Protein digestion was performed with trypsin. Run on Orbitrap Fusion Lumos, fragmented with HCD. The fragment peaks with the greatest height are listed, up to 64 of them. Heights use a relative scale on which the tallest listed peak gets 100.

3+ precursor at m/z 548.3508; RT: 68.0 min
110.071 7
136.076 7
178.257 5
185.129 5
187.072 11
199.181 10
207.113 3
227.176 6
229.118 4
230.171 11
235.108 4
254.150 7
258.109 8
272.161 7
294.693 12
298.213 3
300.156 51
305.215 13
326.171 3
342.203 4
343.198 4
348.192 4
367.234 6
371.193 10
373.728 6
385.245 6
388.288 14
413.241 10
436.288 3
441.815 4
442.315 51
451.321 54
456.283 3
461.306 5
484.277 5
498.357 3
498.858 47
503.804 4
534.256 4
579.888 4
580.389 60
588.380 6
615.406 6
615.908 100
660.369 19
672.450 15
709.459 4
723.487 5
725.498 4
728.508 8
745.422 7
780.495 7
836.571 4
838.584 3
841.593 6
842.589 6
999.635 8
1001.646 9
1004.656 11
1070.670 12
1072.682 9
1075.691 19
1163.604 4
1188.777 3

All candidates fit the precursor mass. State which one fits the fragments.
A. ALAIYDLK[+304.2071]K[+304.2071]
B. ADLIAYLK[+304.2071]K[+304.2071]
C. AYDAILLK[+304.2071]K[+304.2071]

Option B, ADLIAYLK[+304.2071]K[+304.2071]. Matched fragment ions of the b and y series: 4 for A, 10 for B and 5 for C.

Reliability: 99%
Labelled peaks:
* 451.321 = y1
* 442.315 = y2^2+
* 498.858 = y3^2+
* 580.389 = y4^2+
* 615.908 = y5^2+
* 672.450 = y6^2+
* 187.072 = b2
* 300.156 = b3
* 413.241 = b4
* 484.277 = b5
* 272.161 = a3
* 385.245 = a4
* 456.283 = a5
* 185.129 = internal IA
* 199.181 = internal LI-28
* 207.113 = internal AY-28
* 227.176 = internal LI
* 229.118 = internal DL
* 235.108 = internal AY
* 298.213 = internal LIA
* 342.203 = internal DLI
* 348.192 = internal IAY
* 709.459 = internal YLK[+304.2071]
* 780.495 = internal AYLK[+304.2071]
* 136.076 = imm. Y
* 305.215 = cleaved tag